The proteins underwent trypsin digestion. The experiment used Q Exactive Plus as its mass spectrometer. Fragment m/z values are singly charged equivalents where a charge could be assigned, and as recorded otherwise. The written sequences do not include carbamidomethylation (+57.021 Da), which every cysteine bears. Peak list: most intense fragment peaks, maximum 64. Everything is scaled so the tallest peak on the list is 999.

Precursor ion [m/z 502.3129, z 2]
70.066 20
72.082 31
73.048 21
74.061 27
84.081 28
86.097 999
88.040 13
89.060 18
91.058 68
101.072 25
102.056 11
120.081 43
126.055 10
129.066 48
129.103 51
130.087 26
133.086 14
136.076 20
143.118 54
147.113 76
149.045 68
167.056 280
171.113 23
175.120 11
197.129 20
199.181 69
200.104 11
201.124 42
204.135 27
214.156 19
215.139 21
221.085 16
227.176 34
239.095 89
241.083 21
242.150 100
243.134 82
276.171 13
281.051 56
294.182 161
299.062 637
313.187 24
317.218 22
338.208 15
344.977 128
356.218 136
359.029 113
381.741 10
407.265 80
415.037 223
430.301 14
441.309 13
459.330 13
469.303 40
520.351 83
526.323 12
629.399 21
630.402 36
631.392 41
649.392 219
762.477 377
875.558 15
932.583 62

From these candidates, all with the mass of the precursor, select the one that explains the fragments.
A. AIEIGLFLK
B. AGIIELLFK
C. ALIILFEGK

The answer is AGIIELLFK, option B. b and y ions matched to peaks: 4 for A, 11 for B and 3 for C.

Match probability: 0.99
Identified fragments: Imm-K-NH3 = 84.081, Imm-L/I = 86.097, a2 = 101.072, Imm-E = 102.056, Imm-F = 120.081, b2 = 129.066, y1-H2O = 129.103, y1-NH3 = 130.087, internal-GI-CO = 143.118, y1 = 147.113, internal-GI = 171.113, internal-II-CO = 199.181, a3 = 214.156, internal-IE-CO = 215.139, internal-II = 227.176, b3 = 242.150, internal-IE = 243.134, y2-H2O = 276.171, y2 = 294.182, internal-IIE-H2O = 338.208, internal-IIE = 356.218, y6++ = 381.741, y3 = 407.265, internal-IIEL = 469.303, y4 = 520.351, y5 = 649.392, y6 = 762.477, y7 = 875.558, y8 = 932.583